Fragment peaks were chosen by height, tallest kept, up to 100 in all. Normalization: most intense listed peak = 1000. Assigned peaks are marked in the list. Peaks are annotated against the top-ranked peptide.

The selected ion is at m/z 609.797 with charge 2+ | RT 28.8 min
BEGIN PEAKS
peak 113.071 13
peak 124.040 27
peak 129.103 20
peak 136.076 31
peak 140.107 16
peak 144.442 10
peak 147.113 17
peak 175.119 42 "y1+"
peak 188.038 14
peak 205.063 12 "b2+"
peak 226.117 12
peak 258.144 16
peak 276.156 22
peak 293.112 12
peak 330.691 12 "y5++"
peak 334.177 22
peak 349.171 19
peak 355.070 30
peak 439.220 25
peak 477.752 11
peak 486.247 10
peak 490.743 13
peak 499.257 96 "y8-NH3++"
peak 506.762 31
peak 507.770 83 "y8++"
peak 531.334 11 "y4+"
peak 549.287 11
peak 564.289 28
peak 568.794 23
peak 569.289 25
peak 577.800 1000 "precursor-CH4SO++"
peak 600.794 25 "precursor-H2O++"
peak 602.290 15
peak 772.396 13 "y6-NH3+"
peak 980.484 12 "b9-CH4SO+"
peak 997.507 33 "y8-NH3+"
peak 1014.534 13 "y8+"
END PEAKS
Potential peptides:
* GM(ox)PQEERLSR (0.90)
Mods: oxidation on M2
Calculated monoisotopic mass: 1217.5823 Da
Matched intensity: 74%
Bonds covered: 4 of 9
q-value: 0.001
Protein: Spliceosome RNA helicase DDX39B (DDX39B, Q13838)
Position in protein: 320-329
Order not fixed by the main ion series: G1-M2, P3-E5, R7-S9

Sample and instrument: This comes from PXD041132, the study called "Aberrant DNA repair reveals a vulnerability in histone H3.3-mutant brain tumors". The sample analysed here came from Homo sapiens. Recorded for this sample: strain: U2OS; material: cells (histone gel bands from total extract). Enzyme: trypsin. Mass spectrometer Q Exactive HF, fragmentation HCD.